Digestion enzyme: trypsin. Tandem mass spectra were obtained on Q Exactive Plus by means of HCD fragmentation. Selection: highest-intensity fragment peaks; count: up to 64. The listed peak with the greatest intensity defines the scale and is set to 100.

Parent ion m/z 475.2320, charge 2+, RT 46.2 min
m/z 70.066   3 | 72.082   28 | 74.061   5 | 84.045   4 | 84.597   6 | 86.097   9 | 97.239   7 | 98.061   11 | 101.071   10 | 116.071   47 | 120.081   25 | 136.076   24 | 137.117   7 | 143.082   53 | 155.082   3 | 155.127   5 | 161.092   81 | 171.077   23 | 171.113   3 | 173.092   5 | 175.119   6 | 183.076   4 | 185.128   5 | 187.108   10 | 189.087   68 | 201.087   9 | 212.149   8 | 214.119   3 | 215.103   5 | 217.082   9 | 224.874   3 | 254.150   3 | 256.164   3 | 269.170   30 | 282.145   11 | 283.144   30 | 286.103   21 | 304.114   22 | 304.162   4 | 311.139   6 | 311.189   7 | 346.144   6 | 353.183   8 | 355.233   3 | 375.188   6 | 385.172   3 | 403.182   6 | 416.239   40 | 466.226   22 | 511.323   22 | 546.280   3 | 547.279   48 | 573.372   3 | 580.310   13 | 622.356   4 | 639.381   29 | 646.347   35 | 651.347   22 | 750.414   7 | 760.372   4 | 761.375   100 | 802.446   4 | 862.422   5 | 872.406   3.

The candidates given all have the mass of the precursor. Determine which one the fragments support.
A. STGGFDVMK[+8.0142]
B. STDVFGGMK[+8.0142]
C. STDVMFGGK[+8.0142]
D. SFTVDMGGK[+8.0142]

C. The number of matched b and y ions is 4 for A, 8 for B, 11 for C and 4 for D.

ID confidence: 0.99
Fragment assignments: 72.08 is imm. V, 74.06 is imm. T, 120.08 is imm. F, 137.12 is y1-18, 155.13 is y1, 161.09 is a2, 171.08 is b2-18, 187.11 is internal DV-28, 189.09 is b2, 212.15 is y2, 215.10 is internal DV, 217.08 is internal TD, 269.17 is y3, 286.10 is b3-18, 304.11 is b3, 346.14 is internal DVM, 375.19 is a4, 385.17 is b4-18, 403.18 is b4, 416.24 is y4, 466.23 is precursor-18^2, 547.28 is y5, 646.35 is y6, 761.38 is y7, 862.42 is y8